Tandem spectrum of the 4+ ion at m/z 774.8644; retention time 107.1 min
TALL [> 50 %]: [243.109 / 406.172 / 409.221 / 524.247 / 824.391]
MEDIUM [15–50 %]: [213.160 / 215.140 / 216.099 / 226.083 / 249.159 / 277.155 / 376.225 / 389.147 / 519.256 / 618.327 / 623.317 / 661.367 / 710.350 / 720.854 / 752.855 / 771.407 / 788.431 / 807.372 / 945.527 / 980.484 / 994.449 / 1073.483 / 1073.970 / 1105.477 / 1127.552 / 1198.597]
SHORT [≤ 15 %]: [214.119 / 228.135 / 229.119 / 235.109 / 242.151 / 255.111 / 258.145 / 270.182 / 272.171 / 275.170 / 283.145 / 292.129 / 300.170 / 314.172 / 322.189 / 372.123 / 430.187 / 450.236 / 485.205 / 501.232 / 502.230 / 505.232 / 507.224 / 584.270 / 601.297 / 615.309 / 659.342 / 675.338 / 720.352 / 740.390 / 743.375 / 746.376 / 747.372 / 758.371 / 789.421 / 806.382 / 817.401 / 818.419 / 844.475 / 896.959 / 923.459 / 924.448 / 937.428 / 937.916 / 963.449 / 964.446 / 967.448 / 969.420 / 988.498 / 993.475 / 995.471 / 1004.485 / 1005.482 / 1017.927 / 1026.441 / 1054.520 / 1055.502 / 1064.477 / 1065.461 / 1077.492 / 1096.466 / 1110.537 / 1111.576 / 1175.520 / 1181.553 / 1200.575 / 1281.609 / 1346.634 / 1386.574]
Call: NQYLVLGVGTNWN[-17.0265]GDHM[+15.9949]AFGVNSVDSFR
Estimated confidence: 45%
Close rivals: NQYLVLGVGTNW[+15.9949]N[-17.0265]GDHMAFGVNSVDSFR (confidence 15%); NQYLVLGVGTNWN[-17.0265]GDH[+15.9949]MAFGVNSVDSFR (confidence 5%); none of these (confidence 35%)
Same sequence; the site is what is uncertain.
Neutral mass: 3095.428 Da
Ions assigned for the first candidate:
b2	243.109
b3	406.172
y7	824.391
y4	524.247
y3	409.221
y9	980.484
b4	519.256
y6	710.350
y5	623.317
b2-NH3	226.083
internal-YL	277.155
b5	618.327
y11	1198.597
internal-YL-CO	249.159
y10	1127.552
internal-LV	213.160
b3-NH3	389.147
y20-CH4SO^2	1073.483
b7	788.431
b7-NH3	771.407
y7-NH3	807.372
internal-TN	216.099
internal-YLV	376.225
y20^2	1105.477
b4-NH3	502.230
y17^2	969.420
y20-H2O^2	1096.466
internal-VLG	270.182
y2	322.189
y8	923.459
internal-SF	235.109
y9-NH3 iso1	964.446
y9-NH3	963.449
internal-QY	292.129
b5-NH3	601.297
y4-NH3	507.224
y11-NH3	1181.553
internal-VN	214.119
y18^2	1026.441
internal-VGT	258.145
y18-NH3^2	1017.927
y7-H2O	806.382

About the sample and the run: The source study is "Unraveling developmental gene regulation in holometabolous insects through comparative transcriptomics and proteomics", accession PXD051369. This sample is of Bombyx mori origin. Experimental condition: material: whole animal; time: egg, freshly laid (white); stage: egg. Digestion of the proteins employed trypsin. Spectra were acquired by HCD fragmentation; the instrument was Orbitrap Exploris 480.